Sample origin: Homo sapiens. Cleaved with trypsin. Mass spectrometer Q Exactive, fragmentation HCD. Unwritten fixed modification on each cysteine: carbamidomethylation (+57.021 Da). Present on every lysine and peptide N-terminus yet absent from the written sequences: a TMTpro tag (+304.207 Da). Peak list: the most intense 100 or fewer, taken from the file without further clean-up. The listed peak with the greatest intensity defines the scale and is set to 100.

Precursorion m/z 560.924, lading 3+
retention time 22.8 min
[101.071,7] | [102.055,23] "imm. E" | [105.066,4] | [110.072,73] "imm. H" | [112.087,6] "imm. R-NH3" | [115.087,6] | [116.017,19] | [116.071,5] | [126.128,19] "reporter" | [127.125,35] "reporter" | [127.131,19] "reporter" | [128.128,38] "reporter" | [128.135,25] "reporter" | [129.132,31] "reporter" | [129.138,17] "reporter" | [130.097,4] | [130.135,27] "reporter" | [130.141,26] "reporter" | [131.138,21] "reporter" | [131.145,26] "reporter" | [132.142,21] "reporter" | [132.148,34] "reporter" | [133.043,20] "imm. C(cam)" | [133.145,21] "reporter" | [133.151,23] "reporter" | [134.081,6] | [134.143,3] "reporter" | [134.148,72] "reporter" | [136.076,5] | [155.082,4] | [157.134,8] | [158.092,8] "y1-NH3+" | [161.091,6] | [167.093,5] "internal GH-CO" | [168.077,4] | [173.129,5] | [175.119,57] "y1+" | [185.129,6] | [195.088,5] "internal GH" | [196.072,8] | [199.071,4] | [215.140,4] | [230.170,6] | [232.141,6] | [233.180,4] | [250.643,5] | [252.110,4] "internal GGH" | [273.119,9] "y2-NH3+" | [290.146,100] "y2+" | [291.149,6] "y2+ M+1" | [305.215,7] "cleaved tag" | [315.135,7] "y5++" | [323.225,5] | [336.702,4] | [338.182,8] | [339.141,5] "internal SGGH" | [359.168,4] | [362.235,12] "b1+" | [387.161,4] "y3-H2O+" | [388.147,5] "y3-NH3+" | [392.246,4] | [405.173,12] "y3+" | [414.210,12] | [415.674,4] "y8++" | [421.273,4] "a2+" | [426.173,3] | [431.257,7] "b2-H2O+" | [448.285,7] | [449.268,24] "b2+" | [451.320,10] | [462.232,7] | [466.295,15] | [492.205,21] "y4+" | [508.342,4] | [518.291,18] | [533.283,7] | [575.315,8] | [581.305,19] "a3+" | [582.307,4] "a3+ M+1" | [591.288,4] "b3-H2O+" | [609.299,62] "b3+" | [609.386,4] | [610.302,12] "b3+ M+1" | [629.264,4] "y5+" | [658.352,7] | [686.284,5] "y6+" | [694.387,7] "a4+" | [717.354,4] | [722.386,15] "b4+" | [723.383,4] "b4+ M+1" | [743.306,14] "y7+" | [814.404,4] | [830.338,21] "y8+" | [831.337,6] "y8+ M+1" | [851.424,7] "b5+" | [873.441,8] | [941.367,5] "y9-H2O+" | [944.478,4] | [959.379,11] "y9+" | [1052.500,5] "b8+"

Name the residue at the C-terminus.
Arginine, written R.

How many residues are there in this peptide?
Number of residues: 13.

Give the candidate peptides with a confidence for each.
GSCLESGGHSN(+0.98)DR
Conf.: firm
Lower-ranked matches: -

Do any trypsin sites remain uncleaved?
Zero.

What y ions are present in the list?
y1, y2, y3, y4, y5, y6, y7, y8 and y9.

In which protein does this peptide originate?
Uncharacterized protein FLJ45252 (Q6ZSR9), residues 249 to 261.